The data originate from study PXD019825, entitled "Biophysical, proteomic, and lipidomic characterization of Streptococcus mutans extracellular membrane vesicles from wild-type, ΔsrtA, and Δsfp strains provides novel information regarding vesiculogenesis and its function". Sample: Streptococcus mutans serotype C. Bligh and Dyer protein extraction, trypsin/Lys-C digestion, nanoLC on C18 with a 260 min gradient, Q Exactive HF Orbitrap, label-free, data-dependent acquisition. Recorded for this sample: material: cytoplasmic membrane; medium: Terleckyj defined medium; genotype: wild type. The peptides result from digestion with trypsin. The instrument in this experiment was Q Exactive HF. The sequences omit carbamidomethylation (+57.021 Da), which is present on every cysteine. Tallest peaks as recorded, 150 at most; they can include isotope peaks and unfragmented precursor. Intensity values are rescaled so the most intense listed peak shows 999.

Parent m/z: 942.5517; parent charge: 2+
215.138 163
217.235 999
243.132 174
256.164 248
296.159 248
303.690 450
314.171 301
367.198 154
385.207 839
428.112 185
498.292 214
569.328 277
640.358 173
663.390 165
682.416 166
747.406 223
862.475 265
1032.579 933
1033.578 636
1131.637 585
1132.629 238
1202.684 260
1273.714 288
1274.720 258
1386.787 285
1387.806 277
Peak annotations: y6+ = 663.390, y8+ = 862.475, y10+ = 1032.579, y11+ = 1131.637, y12+ = 1202.684, y13+ = 1273.714, y14+ = 1386.787, b2+ = 243.132, b3+ = 314.171, b4+ = 385.207, b5+ = 498.292, b7+ = 682.416, b3-H2O+ = 296.159, b4-H2O+ = 367.198, a2+ = 215.138, LAA internal = 256.164, y10+ 13C = 1033.578, y13+ 13C = 1274.720
Peptide candidates:
* ELAAIIAAVGLAQNFAALK | high, 99%
Modified residues: none
Formula: C87H146N22O24
Precursor error: +0.4 ppm
Share of listed intensity explained: 69%
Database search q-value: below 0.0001